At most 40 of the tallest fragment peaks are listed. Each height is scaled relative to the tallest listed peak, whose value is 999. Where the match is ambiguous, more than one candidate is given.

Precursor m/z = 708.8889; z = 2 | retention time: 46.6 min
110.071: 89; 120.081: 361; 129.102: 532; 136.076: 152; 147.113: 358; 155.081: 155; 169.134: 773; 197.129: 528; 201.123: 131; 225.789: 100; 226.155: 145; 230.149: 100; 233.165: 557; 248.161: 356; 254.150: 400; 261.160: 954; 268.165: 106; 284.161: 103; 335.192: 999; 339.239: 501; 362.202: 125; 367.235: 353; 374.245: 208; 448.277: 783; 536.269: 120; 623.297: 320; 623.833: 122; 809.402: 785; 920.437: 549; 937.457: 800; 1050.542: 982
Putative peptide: IGPVIQSVSSSSQK [0.99]
Formula: C60H105N17O22
Share of listed intensity explained: 48%
Bonds covered: 9 of 13
Organism: Solanum lycopersicum
Observed mass: 1415.763 Da
Order not shown by the fragments: I1-G2, S7-V8, S12-Q13
Annotated peaks: 129.102 = y1-H2O; 147.113 = y1; 254.150 = int(GPV); 268.165 = b3; 339.239 = a4; 362.202 = y3; 367.235 = b4; 536.269 = y5; 623.297 = y6; 623.833 = y12++; 809.402 = y8; 920.437 = y9-NH3; 937.457 = y9; 1050.542 = y10

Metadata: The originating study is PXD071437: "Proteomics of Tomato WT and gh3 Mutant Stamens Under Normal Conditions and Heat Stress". Source species: Solanum lycopersicum. The sample: strain: Micro-Tom; material: stamens from 10 mm floral buds. Digested with trypsin. Mass spectrometer: Q Exactive.